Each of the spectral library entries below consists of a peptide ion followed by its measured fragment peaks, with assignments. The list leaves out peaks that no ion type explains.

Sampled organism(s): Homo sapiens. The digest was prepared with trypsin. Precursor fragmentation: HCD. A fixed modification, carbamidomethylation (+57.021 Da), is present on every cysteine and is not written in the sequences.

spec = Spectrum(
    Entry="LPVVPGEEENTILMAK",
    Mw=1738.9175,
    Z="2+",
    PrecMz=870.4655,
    mz_values=[129.102, 130.086, 147.113, 155.082, 169.133, 183.149, 197.128, 201.123, 211.144, 218.150, 282.218, 284.123, 292.202, 296.196, 310.212, 349.190, 381.286, 409.280, 413.166, 462.274, 488.319, 542.209, 575.358, 656.252, 666.328, 676.406, 790.452, 919.498, 1048.534, 1234.603, 1313.644, 1314.638, 1331.650, 1529.787],
    intensity_values=[13, 4, 7, 3, 25, 21, 59, 3, 56, 9, 3, 4, 10, 57, 91, 9, 42, 38, 7, 9, 3, 6, 3, 3, 37, 4, 5, 4, 5, 9, 3, 4, 100, 3],
    ion=["y1-H2O+", "y1-NH3+", "y1+", "int PG", "int PV-CO", "a2+", "int PV", "y2-NH3+", "b2+", "y2+", "a3+", "int PGE", "b3-H2O+", "int PVV", "b3+", "y3+", "a4+", "b4+", "int PGEE", "y4+", "b5-H2O+", "int PGEEE", "y5+", "int PGEEEN", "y12++", "y6+", "y7+", "y8+", "y9+", "y11+", "y12-H2O+", "y12-H2O+ isotope", "y12+", "y14+"]
)
Confidence: high